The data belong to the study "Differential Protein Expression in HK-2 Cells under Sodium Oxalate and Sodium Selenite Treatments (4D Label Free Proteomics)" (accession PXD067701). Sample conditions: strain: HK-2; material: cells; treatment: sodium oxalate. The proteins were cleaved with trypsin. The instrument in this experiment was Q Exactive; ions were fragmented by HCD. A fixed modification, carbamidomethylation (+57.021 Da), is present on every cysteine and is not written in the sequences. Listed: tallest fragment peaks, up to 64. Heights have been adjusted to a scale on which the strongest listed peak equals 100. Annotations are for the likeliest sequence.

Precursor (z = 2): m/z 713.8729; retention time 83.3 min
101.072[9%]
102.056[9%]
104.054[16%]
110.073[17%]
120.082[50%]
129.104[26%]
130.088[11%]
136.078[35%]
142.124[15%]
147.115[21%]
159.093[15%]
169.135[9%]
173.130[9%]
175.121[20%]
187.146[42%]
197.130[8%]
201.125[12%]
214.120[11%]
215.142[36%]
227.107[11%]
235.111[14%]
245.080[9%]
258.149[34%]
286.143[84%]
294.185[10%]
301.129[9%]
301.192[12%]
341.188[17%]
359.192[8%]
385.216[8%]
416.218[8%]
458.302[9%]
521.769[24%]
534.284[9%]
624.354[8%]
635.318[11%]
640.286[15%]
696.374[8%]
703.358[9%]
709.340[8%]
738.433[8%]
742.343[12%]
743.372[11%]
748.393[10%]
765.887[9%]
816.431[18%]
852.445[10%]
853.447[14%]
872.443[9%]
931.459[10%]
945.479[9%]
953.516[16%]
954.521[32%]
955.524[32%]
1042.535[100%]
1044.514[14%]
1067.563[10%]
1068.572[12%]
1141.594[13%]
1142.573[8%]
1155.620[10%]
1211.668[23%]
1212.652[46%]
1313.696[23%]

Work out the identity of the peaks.
m/z 1042.535: y9
m/z 286.143: b3
m/z 258.149: a3
m/z 129.104: y1-H2O
m/z 521.769: y9 2+
m/z 147.115: y1
m/z 816.431: y7
m/z 159.093: immonium W
m/z 1141.594: y10
m/z 301.192: y3
m/z 130.088: y1-NH3
m/z 945.479: y8
m/z 102.056: immonium E
m/z 385.216: b4
m/z 416.218: y4

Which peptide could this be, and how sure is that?
DGIVPETWIDGPK (0.99)